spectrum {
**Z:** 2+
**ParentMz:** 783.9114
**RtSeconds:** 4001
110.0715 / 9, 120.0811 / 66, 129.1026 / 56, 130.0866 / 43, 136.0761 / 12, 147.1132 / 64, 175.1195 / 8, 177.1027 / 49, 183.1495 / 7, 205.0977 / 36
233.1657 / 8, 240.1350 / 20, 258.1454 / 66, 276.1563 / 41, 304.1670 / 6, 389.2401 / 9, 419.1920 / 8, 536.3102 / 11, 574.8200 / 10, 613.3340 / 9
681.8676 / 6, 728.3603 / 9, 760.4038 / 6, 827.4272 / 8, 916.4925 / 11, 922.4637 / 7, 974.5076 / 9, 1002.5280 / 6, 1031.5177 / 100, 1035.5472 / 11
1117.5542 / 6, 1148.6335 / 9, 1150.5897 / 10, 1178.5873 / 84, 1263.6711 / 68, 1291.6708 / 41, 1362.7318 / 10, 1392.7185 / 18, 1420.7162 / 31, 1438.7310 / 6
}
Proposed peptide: GFVDLLRDDFIEK (prob. 0.99)
Chemical formula: C72H111N17O22 | Precursor mass error: -0.5 ppm | Bond coverage: 10 of 12 | Precursor neutral mass: 1565.808 Da | Termini: one end was not made by the enzyme | Residues the ladder does not order: G1-F2, R7-D8
Peak identities: 120.0811 immonium F, 129.1026 y1-H2O, 130.0866 y1-NH3, 147.1132 y1, 177.1027 a2, 205.0977 b2, 258.1454 y2-H2O, 276.1563 y2, 304.1670 b3, 389.2401 y3, 419.1920 b4, 536.3102 y4, 574.8200 y9²⁺, 681.8676 y11²⁺, 916.4925 b8, 922.4637 y7, 1031.5177 b9, 1035.5472 y8, 1148.6335 y9, 1150.5897 a10, 1178.5873 b10, 1263.6711 y10, 1291.6708 b11, 1362.7318 y11, 1392.7185 a12, 1420.7162 b12

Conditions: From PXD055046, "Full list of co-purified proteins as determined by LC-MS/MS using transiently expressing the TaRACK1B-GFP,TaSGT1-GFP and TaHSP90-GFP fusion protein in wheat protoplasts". Species: Triticum aestivum. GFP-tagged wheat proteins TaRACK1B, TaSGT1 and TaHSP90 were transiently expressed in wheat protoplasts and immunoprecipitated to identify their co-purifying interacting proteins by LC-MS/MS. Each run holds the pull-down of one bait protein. Experimental condition: material: protoplasts; genotype: transient expression of TaSGT1-GFP; treatment: bait TaSGT1-GFP; time: 16 h after transfection; extract: immunoprecipitation eluate. Digestion: trypsin. Precursors were fragmented using HCD.